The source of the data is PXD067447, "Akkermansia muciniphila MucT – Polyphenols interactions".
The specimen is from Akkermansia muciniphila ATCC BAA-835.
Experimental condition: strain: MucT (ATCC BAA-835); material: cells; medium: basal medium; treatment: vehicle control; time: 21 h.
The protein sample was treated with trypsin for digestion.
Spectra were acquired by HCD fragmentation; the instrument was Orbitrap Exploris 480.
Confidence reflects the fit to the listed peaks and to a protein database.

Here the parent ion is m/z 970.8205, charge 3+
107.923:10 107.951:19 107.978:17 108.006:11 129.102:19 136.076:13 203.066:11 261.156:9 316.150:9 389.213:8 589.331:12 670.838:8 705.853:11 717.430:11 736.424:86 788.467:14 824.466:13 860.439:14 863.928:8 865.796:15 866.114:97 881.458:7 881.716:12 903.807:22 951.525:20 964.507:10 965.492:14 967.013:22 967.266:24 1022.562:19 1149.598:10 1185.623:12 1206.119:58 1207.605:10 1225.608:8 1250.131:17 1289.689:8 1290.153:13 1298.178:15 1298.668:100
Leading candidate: SDIPSNEQIRTALDNAYAYAKTVQGGK, probability 0.90
Mods: none | Elemental formula: C125H200N36O44 | Calculated mass: 2909.4519 Da | Protein: Glutaminase (glsA, B2UL96) | Protein positions: 2-28
Identified fragments:
- 1206.119: y22++
- 951.525: y9
- 129.102: y1-H2O
- 1022.562: y10
- 788.467: y8
- 136.076: imm(Y)
- 589.331: y6
- 1185.623: y11
- 203.066: b2
- 717.430: y7
- 316.150: b3
- 261.156: y3
- 389.213: y4